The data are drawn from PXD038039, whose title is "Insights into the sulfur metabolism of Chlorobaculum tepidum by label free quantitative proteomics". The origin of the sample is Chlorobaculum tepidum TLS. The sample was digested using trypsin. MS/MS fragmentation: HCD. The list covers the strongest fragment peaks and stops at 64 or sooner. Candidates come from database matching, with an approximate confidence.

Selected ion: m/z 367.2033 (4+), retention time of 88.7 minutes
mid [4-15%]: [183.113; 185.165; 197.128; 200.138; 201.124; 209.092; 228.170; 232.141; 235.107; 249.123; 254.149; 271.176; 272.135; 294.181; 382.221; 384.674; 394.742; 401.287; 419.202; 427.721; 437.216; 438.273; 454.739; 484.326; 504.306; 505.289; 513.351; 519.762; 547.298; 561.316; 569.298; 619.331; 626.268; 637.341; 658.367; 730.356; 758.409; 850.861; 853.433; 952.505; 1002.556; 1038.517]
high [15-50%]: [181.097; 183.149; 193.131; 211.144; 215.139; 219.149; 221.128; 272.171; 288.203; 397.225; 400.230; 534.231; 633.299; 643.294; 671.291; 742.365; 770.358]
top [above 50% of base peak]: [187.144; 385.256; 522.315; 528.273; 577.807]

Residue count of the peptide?
The peptide has 12 residues.

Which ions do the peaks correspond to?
{"288.203": "y2", "385.256": "y3", "193.131": "y3²⁺", "522.315": "y4", "637.341": "y5", "397.225": "y6²⁺", "454.739": "y7²⁺", "528.273": "y8²⁺", "577.807": "y9²⁺", "215.139": "b2", "271.176": "y2-NH3", "504.306": "y4-H2O", "505.289": "y4-NH3", "619.331": "y5-H2O", "1038.517": "y8-NH3", "519.762": "y8-NH3²⁺", "569.298": "y9-NH3²⁺", "197.128": "b2-H2O", "294.181": "b3-H2O", "187.144": "a2", "183.149": "internal-PI-CO", "211.144": "internal-PI", "272.135": "internal-DR", "419.202": "internal-FDR", "534.231": "internal-FDRD", "730.356": "internal-PVFDRD"}

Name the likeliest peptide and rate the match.
LTPVFDRDHPIR (0.99)

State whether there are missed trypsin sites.
The peptide has 1, after R7.

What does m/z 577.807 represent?
At m/z 577.807: y9²⁺, corresponding to the last 9 residues (VFDRDHPIR), charge 2+.